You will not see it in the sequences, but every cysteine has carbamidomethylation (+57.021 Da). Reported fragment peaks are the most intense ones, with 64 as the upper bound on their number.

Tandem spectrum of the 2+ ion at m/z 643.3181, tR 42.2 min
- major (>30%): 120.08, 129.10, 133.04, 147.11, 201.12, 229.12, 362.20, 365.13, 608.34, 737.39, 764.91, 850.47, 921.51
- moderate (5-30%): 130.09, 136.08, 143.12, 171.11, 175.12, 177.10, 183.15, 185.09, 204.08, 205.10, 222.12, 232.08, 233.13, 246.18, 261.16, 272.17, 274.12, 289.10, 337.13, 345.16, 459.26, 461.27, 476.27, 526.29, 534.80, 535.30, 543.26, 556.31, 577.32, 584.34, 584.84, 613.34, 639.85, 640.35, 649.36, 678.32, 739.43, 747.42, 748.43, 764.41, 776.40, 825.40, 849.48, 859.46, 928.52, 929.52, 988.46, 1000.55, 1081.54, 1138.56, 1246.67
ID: FGCALEFVTNK (99%)
PTMs: only the fixed ones; Chemical formula: C58H88N14O17S; Precursor mass error: +3.4 ppm; Matched intensity: 49%; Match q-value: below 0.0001
Annotation: 147.11 [y1], 261.16 [y2], 362.20 [y3], 461.27 [y4], 608.34 [y5], 737.39 [y6], 850.47 [y7], 921.51 [y8], 1081.54 [y9], 1138.56 [y10], 205.10 [b2], 365.13 [b3], 129.10 [y1-H2O], 130.09 [y1-NH3], 177.10 [a2], 337.13 [a3], 289.10 [int GCA], 345.16 [int CAL], 120.08 [immonium F], 133.04 [immonium C(cam)]

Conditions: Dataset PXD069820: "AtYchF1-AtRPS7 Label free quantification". The analysed material came from Arabidopsis thaliana. Experimental condition: material: whole seedlings; time: 11 days old. The peptides come from proteins digested with trypsin. Instrument used: Orbitrap Fusion Lumos. Fragmentation used: HCD.